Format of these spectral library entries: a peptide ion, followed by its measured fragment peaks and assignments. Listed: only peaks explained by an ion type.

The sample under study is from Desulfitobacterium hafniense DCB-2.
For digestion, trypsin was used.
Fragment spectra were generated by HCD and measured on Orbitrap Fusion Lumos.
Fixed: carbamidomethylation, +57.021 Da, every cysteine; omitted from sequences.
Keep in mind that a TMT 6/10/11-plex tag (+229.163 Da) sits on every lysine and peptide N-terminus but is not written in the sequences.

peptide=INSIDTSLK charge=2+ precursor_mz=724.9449
[202.083,3] int. NS,
[230.171,100] cleaved tag,
[315.261,25] a1+,
[343.256,20] b1+,
[376.278,29] y1+,
[429.305,3] a2+,
[457.300,17] b2+,
[489.363,11] y2+,
[516.338,12] a3+,
[526.322,3] b3-H2O+,
[544.333,20] b3+,
[576.396,12] y3+,
[629.422,9] a4+,
[639.406,2] b4-H2O+,
[657.417,9] b4+,
[677.444,33] y4+,
[715.938,5] precursor-H2O++,
[716.432,6] precursor-NH3++,
[755.419,3] b5-NH3+,
[772.445,40] b5+,
[774.462,2] y5-H2O+,
[792.471,21] y5+,
[845.499,3] a6+,
[855.481,2] b6-H2O+,
[873.493,11] b6+,
[905.557,7] y6+,
[932.531,3] a7+,
[942.515,6] b7-H2O+,
[960.526,12] b7+,
[992.588,10] y7+,
[1045.614,2] a8+,
[1055.598,4] b8-H2O+,
[1073.609,6] b8+,
[1089.607,4] y8-NH3+,
[1106.632,19] y8+
Chance of being right: 0.99

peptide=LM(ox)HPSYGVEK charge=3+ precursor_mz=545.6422
[110.072,38] imm(H),
[136.077,22] imm(Y),
[157.098,24] int. GV,
[167.083,12] int. PS-H2O,
[185.093,23] int. PS,
[221.094,3] int. YG,
[230.172,48] cleaved tag,
[235.121,4] int. HP,
[308.126,4] int. SYG,
[314.180,14] b3++,
[315.262,17] a1+,
[320.163,6] int. YGV,
[330.147,7] int. PSY-H2O,
[343.257,33] b1+,
[348.158,3] int. PSY,
[376.279,45] y1+,
[397.218,22] b5-H2O++,
[405.180,9] int. PSYG,
[406.224,11] b5++,
[426.295,51] b2-CH4SO+,
[487.312,9] y2-H2O+,
[490.294,55] b2+,
[504.786,6] y7++,
[505.322,81] y2+,
[516.267,5] b7++,
[516.768,5] b7++ M+1,
[563.355,74] b3-CH4SO+,
[599.358,30] a3+,
[604.391,27] y3+,
[627.353,61] b3+,
[660.410,3] b4-CH4SO+,
[661.413,100] y4+,
[824.477,61] y5+,
[893.498,8] y6-H2O+,
[911.509,43] y6+,
[1008.562,15] y7+
Chance of being right: 0.99

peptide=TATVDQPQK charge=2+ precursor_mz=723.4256
[226.120,7] int. QP,
[230.171,99] cleaved tag,
[244.094,3] int. DQ,
[303.225,19] a1+,
[331.220,33] b1+,
[374.262,10] a2+,
[376.278,41] y1+,
[384.247,3] b2-H2O+,
[402.258,33] b2+,
[475.311,11] a3+,
[485.295,10] b3-H2O+,
[487.311,4] y2-NH3+,
[503.306,45] b3+,
[504.337,13] y2+,
[574.380,10] a4+,
[584.364,6] b4-H2O+,
[601.391,92] y3+,
[602.375,15] b4+,
[699.392,6] b5-H2O+,
[711.439,11] y4-H2O+,
[712.423,39] y4-NH3+,
[714.421,5] precursor-H2O++,
[714.914,4] precursor-NH3++,
[717.402,100] b5+,
[729.450,24] y4+,
[817.466,13] a6+,
[827.451,6] b6-H2O+,
[844.477,16] y5+,
[845.461,38] b6+,
[942.516,3] b7+,
[943.545,7] y6+,
[1044.594,7] y7+,
[1070.574,5] b8+,
[1115.631,9] y8+
Chance of being right: 0.99

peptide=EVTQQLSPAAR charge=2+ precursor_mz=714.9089
[101.072,11] imm(Q),
[141.103,13] int. PA-CO,
[157.098,8] int. SP-CO,
[158.093,20] y1-NH3+,
[169.098,23] int. PA,
[175.120,82] y1+,
[185.093,9] int. SP,
[229.131,19] y2-NH3+,
[230.115,17] int. TQ,
[230.171,93] cleaved tag,
[240.136,19] int. PAA,
[246.158,9] y2+,
[256.131,16] int. SPA,
[257.126,10] int. QQ,
[300.168,12] y3-NH3+,
[311.173,10] int. VTQ-H2O,
[327.168,8] int. SPAA,
[329.184,11] int. VTQ,
[331.220,52] a1+,
[358.174,12] int. TQQ,
[359.215,100] b1+,
[397.222,49] y4-NH3+,
[414.248,39] y4+,
[430.289,22] a2+,
[457.243,8] int. VTQQ,
[458.284,57] b2+,
[484.254,10] y5-NH3+,
[501.281,19] y5+,
[541.322,16] b3-H2O+,
[559.333,49] b3+,
[614.366,19] y6+,
[659.397,13] a4+,
[669.381,10] b4-H2O+,
[687.392,56] b4+,
[725.398,8] y7-NH3+,
[742.424,13] y7+,
[787.456,23] a5+,
[815.451,78] b5+,
[853.457,8] y8-NH3+,
[870.483,20] y8+,
[928.534,32] b6+,
[971.532,45] y9+,
[997.556,14] b7-H2O+,
[1015.567,24] b7+,
[1070.601,49] y10+
Chance of being right: 0.99